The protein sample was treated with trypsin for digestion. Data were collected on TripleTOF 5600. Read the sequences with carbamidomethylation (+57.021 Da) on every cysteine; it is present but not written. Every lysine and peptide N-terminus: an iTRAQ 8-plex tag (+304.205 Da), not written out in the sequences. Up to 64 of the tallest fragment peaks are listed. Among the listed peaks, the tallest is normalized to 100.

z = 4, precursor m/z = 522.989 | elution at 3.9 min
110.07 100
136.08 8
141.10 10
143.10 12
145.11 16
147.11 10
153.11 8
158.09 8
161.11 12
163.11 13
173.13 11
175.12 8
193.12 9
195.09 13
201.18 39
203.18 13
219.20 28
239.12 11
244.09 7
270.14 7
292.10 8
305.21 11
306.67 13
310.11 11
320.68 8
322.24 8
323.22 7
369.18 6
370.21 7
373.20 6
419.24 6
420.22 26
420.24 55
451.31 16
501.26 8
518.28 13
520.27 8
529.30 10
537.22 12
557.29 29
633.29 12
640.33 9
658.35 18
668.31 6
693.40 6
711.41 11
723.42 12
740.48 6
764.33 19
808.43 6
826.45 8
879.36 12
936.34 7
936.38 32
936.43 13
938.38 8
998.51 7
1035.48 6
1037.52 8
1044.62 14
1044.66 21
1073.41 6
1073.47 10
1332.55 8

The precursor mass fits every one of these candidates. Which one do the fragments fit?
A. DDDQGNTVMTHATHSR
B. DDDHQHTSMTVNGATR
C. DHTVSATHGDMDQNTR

Pick C, DHTVSATHGDMDQNTR. Match counts for b and y ions: 2 for A, 3 for B and 10 for C.

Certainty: secure
Identified fragments: 110.07: imm H, 420.24: b1, 936.38: y8, 557.29: b2, 764.33: y6, 658.35: b3, 195.09: internal HG, 633.29: y5, 537.22: y9++, 879.36: y7, 310.11: internal HGD, 239.12: internal HT, 529.30: a2, 640.33: b3-H2O, 826.45: b5-H2O, 175.12: y1, 158.09: y1-NH3, 1332.55: y12, 370.21: b4-H2O++, 998.51: b7-H2O, 244.09: internal DQ, 270.14: b2-H2O++